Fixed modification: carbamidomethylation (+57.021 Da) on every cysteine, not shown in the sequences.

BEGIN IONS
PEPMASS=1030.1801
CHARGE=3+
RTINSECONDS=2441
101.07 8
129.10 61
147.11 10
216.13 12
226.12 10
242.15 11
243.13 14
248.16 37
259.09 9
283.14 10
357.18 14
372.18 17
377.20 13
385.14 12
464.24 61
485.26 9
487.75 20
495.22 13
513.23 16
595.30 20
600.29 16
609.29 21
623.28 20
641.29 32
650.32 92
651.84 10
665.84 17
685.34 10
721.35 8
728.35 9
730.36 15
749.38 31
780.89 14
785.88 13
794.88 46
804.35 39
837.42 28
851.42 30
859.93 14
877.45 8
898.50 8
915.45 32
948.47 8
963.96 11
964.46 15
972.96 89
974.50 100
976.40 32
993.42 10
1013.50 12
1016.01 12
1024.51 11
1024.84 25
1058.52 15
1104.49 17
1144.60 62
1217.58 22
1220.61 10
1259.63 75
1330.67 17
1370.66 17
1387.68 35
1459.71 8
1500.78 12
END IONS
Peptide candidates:
#1 [-17.0265]-QADSKQYGDKIIEELQDLGPQVWSETK: 99%
PTMs: cyclisation to pyroglutamate on the N-terminus; Theoretical neutral mass: 3087.5037 Da; Protein match: Protein OS-9 (OS9, Q13438); Residues: 262-288; Organism: Homo sapiens; Order not fixed by the main ion series: Q1-S4, G8-D9, L18-G19
Fragment annotation: y(1) 147.11; y(2) 248.16; y(3) 377.20; y(4) 464.24; y(5) 650.32; y(6) 749.38; y(7) 877.45; y(8) 974.50; y(8)^2 487.75; y(10) 1144.60; y(11) 1259.63; y(12) 1387.68; y(13) 1500.78; b(4) 385.14; b(5) 513.23; b(6) 641.29; b(7) 804.35; b(9) 976.40; b(10) 1104.49; b(11) 1217.58; b(11)^2 609.29; b(12) 1330.67; b(12)^2 665.84; b(13) 1459.71; b(13)^2 730.36; b(14)^2 794.88; b(15)^2 851.42; b(16)^2 915.45; b(17)^2 972.96; y(1)-18 129.10; y(9)-18 1013.50; y(12)-17 1370.66; y(12)-18^2 685.34; b(5)-18 495.22; b(6)-18 623.28; b(11)-18^2 600.29; b(13)-18^2 721.35; b(14)-18^2 785.88; b(17)-18^2 963.96; b(17)-17^2 964.46; precursor-17^3 1024.51; SK internal 216.13; PQ internal 226.12; LQ internal 242.15; IE internal 243.13; EE internal 259.09; GPQ internal 283.14; LQD internal 357.18; IEE internal 372.18; IIEE internal 485.26; imm. Q 101.07; precursor-17^3+i 1024.84

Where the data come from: The sample originates from Homo sapiens. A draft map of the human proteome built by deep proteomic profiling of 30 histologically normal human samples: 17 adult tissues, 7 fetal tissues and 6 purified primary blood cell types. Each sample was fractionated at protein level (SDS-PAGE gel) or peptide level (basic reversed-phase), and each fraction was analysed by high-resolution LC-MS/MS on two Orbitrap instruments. The sample: clinical group: histologically normal; time: fetal; material: ovary; extract: basic reversed-phase peptide fractionation; method: basic reversed-phase fractionation, LTQ Orbitrap Velos; fraction: 23. Digested with trypsin. These are HCD spectra.